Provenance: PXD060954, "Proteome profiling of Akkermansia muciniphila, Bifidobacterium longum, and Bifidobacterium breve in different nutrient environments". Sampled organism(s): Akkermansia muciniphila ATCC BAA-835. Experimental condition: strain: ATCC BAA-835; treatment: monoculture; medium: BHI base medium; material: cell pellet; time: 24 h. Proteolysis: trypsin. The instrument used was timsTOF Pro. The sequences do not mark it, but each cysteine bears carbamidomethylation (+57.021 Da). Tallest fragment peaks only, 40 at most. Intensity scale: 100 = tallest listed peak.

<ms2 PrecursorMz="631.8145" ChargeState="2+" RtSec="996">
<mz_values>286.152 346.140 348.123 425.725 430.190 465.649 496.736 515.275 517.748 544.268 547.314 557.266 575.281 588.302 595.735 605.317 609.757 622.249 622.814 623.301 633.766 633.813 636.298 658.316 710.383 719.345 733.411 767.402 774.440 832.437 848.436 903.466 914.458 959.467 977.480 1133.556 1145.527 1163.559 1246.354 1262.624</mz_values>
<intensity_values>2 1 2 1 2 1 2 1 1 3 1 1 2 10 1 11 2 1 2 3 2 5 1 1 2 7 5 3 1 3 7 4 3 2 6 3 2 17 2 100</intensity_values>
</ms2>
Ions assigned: {"y4": 605.317, "y5 +K": 733.411, "y6 +D": 848.436, "y7 +E": 977.480, "y8 +W": 1163.559, "b2 +VW": 286.152, "b5 +EDK": 658.316, "y7-H2O": 959.467, "precursor-H2O 2+": 622.814, "precursor-NH3 2+": 623.301, "precursor": 1262.624}
Peptide call: VWEDKPWFR
Posterior probability: 90%
Modifications: none | Formula: C62H83N15O14 | Calculated mass: 1261.6244 Da | Cleavages seen: 5 of 8 | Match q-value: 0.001 | Protein: Metal dependent phosphohydrolase (Amuc_0847, B2UQE5) | Protein positions: 59-67 | Precursor neutral mass: 1261.614 Da